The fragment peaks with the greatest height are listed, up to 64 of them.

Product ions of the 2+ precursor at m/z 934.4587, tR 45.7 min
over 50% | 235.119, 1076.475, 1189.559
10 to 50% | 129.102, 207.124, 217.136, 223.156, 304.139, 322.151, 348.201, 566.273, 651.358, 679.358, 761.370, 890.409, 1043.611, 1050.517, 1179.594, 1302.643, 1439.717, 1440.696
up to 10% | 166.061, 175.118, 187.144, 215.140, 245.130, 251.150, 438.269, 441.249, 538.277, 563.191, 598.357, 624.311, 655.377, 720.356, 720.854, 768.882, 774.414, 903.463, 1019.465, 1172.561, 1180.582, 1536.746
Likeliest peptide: MLSPHILGEEHYNTAR
Est. probability: 99%
Elemental formula: C81H126N24O25S; Theoretical neutral mass: 1866.9047 Da; Precursor error: -1.0 ppm; Share of listed intensity explained: 79%; Backbone bonds with an ion: 11 of 15; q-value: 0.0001; Observed mass: 1866.903 Da; Residues the ladder does not order: M1-L2, Y12-A15
Fragment ions: [(175.118, "y1"), (207.124, "int(PH-CO)"), (217.136, "a2"), (223.156, "int(HI-CO)"), (235.119, "int(PH)"), (245.130, "b2"), (251.150, "int(HI)"), (304.139, "int(SPH-H2O)"), (322.151, "int(SPH)"), (348.201, "int(PHI)"), (538.277, "a5"), (566.273, "b5"), (624.311, "y5"), (679.358, "b6"), (720.356, "y12 2+"), (720.854, "y12 2+ isotope"), (761.370, "y6"), (768.882, "y13 2+"), (890.409, "y7"), (1019.465, "y8"), (1076.475, "y9"), (1189.559, "y10"), (1302.643, "y11"), (1439.717, "y12"), (1536.746, "y13")]

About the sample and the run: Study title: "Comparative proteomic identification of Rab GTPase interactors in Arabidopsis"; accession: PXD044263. Sample species: Arabidopsis thaliana. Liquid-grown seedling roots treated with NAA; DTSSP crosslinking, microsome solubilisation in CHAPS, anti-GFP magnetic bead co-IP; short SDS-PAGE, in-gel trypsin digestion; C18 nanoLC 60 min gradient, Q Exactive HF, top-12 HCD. The sample: strain: Col-0; material: roots; treatment: naphthyl acetic acid; dose: 5 µM; time: 3 days after treatment (17 days growth); medium: 0.3x Murashige and Skoog, 1% sucrose, liquid; extract: anti-GFP co-immunoprecipitation of crosslinked microsomes. The sample was digested using trypsin.